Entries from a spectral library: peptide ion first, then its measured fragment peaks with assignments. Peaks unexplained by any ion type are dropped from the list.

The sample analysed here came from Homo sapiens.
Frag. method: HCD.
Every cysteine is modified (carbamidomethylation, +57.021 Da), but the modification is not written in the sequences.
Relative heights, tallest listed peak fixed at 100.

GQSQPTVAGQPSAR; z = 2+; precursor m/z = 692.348
129.066/7 <int(AG)>
169.061/17 <b2-NH3>
171.113/1 <int(VA)>
175.118/4 <y1>
181.097/2 <int(PT-H2O)>
186.087/31 <b2>
198.086/3 <int(QS-H2O)>
199.108/2 <int(PT)>
216.098/7 <int(QS)>
255.108/12 <b3-H2O>
273.118/8 <b3>
369.212/2 <int(PTVA)>
383.165/9 <b4-H2O>
413.214/3 <y4-NH3>
430.240/33 <y4>
492.264/7 <y10^2>
615.322/22 <y6>
686.357/46 <y7>
785.430/11 <y8>
886.471/11 <y9>
965.512/3 <y10-H2O>
983.523/100 <y10>
1198.607/4 <y12>
Chance of being right: 0.99

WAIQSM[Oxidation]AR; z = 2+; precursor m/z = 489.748
159.093/100 <Imm-W>
175.121/18 <y1>
230.131/63 <a2>
246.159/10 <y2>
258.126/99 <b2>
329.192/5 <y6-CH4SO^2>
361.192/7 <y6^2>
371.212/9 <b3>
393.194/7 <y3>
416.229/24 <y4-CH4SO>
480.229/55 <y4>
544.289/67 <y5-CH4SO>
608.289/92 <y5>
657.375/95 <y6-CH4SO>
721.373/98 <y6>
728.413/74 <y7-CH4SO>
792.412/74 <y7>
Chance of being right: 0.99

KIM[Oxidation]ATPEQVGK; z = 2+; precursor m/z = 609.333
129.103/100 <y1-H2O>
130.087/5 <y1-NH3>
147.113/20 <y1>
186.124/14 <y2-H2O>
204.135/71 <y2>
242.187/10 <b2>
303.203/32 <y3>
325.223/13 <b3-CH4SO>
355.162/19 <int(PEQ)>
389.223/6 <b3>
414.236/6 <y4-NH3>
454.233/5 <int(PEQV)>
497.310/5 <b5-CH4SO>
543.299/10 <b5-H2O>
545.288/14 <y10^2>
561.309/29 <b5>
577.334/62 <p-CH4SO^2>
600.321/17 <p-H2O^2>
600.824/29 <p-NH3^2>
657.359/57 <y6>
758.400/24 <y7>
787.405/18 <b7>
829.442/33 <y8>
898.441/5 <b8-NH3>
912.478/34 <y9-CH4SO>
915.461/28 <b8>
950.529/13 <b9-CH4SO>
976.477/45 <y9>
1014.534/24 <b9>
1025.566/15 <y10-CH4SO>
1089.567/20 <y10>
Chance of being right: 0.99

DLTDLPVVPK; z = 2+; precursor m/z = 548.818
129.103/11 <y1-H2O>
130.087/4 <y1-NH3>
147.113/9 <y1>
169.134/5 <int(PV-CO)>
197.129/12 <int(PV)>
201.124/100 <a2>
215.140/3 <int(LT)>
217.083/5 <int(TD)>
226.156/14 <y2-H2O>
229.119/23 <b2>
244.166/50 <y2>
296.197/10 <int(PVV)>
310.213/2 <int(LPV)>
312.156/7 <b3-H2O>
326.170/3 <int(DLP)>
330.167/6 <b3>
343.234/9 <y3>
409.282/3 <int(LPVV)>
425.239/4 <int(DLPV)>
427.184/3 <b4-H2O>
539.357/25 <y5>
540.267/4 <b5-H2O>
652.441/12 <y6>
767.472/8 <y7>
835.457/2 <b8-H2O>
868.517/9 <y8>
Chance of being right: 0.99

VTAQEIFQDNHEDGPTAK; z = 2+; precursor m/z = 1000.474
120.081/10 <Imm-F>
130.087/6 <y1-NH3>
147.113/11 <y1>
183.113/9 <b2-H2O>
200.103/15 <int(AQ)>
201.125/18 <b2>
254.149/8 <b3-H2O>
258.109/15 <int(QE)>
329.145/18 <int(AQE)>
371.194/10 <int(QEI)>
473.272/91 <y5>
529.264/44 <b5>
854.403/16 <y8>
900.423/20 <y16^2>
968.446/20 <y9>
991.471/18 <p-H2O^2>
991.967/55 <p-NH3^2>
1083.470/39 <y10>
1194.496/19 <y11-NH3>
1211.538/21 <y11>
1358.603/100 <y12>
1471.680/33 <y13>
1472.674/34 <y13 M+1>
1527.677/36 <b13>
Chance of being right: 0.99

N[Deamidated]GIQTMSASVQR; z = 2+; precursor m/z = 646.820
145.063/2 <a2>
173.058/4 <b2>
175.120/10 <y1>
212.106/5 <int(QT-H2O)>
230.116/6 <int(QT)>
242.152/7 <int(IQ)>
258.148/15 <a3>
286.144/14 <b3>
303.179/12 <y2>
386.209/2 <a4>
396.193/2 <b4-H2O>
397.178/2 <b4-NH3>
402.249/6 <y3>
414.202/6 <b4>
472.254/1 <y4-NH3>
489.284/25 <y4>
495.251/26 <y9-H2O^2>
497.241/12 <b5-H2O>
504.254/4 <y9^2>
515.250/5 <b5>
551.792/1 <y10-H2O^2>
560.322/20 <y5>
628.290/1 <b6-H2O>
630.336/1 <y6-NH3>
637.819/6 <p-H2O^2>
638.318/7 <p-NH3^2>
778.395/62 <y7>
861.437/6 <y8-H2O>
879.444/100 <y8>
972.454/1 <b10-H2O>
989.502/8 <y9-H2O>
990.484/21 <y9-NH3>
1007.504/42 <y9>
Chance of being right: 0.99